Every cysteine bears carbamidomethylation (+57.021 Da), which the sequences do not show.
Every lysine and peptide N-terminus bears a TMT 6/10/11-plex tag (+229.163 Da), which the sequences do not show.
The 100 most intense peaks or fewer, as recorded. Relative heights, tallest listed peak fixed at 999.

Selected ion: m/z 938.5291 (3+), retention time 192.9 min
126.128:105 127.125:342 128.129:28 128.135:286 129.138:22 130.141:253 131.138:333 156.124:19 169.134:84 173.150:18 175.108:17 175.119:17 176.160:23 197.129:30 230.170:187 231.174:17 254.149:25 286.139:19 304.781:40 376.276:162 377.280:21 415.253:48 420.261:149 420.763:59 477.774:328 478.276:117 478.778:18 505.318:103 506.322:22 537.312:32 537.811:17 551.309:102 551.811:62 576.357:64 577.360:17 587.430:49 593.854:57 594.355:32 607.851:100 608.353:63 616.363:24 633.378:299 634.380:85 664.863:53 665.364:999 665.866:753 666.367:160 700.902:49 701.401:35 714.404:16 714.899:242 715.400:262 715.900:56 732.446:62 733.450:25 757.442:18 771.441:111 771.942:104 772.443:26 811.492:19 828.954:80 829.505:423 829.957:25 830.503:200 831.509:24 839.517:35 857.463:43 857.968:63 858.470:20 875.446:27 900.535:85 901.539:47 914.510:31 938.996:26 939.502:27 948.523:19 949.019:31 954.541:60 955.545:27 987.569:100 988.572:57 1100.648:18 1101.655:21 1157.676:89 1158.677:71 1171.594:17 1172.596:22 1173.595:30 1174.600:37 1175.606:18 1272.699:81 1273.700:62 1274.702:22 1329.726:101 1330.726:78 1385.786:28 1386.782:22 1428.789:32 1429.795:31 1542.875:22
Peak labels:
376.276 → y1 +K
505.318 → y2 +E
576.357 → y3 +A
633.378 → y4 +G
732.446 → y5 +V
829.505 → y6 +P
415.253 → y6^2+
900.535 → y7 +A
987.569 → y8 +S
1100.648 → y9 +L
1157.676 → y10 +G
1272.699 → y11 +N(+0.98)
1385.786 → y12 +L
587.430 → b1 +K
839.517 → b3 +HD
420.261 → b3^2+
954.541 → b4 +D
477.774 → b4^2+
551.309 → b5^2+ +F
607.851 → b6^2+ +L
1329.726 → b7 +D
665.364 → b7^2+
1428.789 → b8 +V
714.899 → b8^2+
771.441 → b9^2+ +L
828.954 → b10^2+ +N(+0.98)
857.463 → b11^2+ +G
811.492 → y6-H2O
948.523 → b13-H2O^2+
169.134 → internal PV-CO
197.129 → internal PV
254.149 → internal PVG
286.139 → internal LN(+0.98)G
230.170 → whole tag
126.128 → reporter
127.125 → reporter
128.129 → reporter
128.135 → reporter
129.138 → reporter
130.141 → reporter
131.138 → reporter
231.174 → whole tag iso1
377.280 → y1 iso1
420.763 → b3^2+ iso1
478.276 → b4^2+ iso1
478.778 → b4^2+ iso2
506.322 → y2 iso1
551.811 → b5^2+ iso1
577.360 → y3 iso1
608.353 → b6^2+ iso1
634.380 → y4 iso1
665.866 → b7^2+ iso1
666.367 → b7^2+ iso2
715.400 → b8^2+ iso1
715.900 → b8^2+ iso2
733.450 → y5 iso1
771.942 → b9^2+ iso1
772.443 → b9^2+ iso2
830.503 → y6 iso1
831.509 → y6 iso2
857.968 → b11^2+ iso1
858.470 → b11^2+ iso2
901.539 → y7 iso1
949.019 → b13-H2O^2+ iso1
955.545 → b4 iso1
988.572 → y8 iso1
1101.655 → y9 iso1
1158.677 → y10 iso1
1273.700 → y11 iso1
1274.702 → y11 iso2
1330.726 → b7 iso1
1386.782 → y12 iso1
1429.795 → b8 iso1
First choice: KHDDFLDVLN(+0.98)GLSAPVGAEK
Posterior probability: 0.99
Mods: deamidation on N10
Elemental formula: C118[13C]12H208N27[15N]3O38
Calculated monoisotopic mass: 2812.5579 Da
Error: +2.7 ppm
Share of listed intensity explained: 92%
Observed mass: 2812.565 Da

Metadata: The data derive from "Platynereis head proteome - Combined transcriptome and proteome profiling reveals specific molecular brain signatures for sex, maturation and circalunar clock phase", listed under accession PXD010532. The sample derives from Platynereis dumerilii. Sample conditions: material: head; time: immature; mixed in run: new moon and free-running full moon, immature heads. The protease here was trypsin. Instrument: Q Exactive, HCD.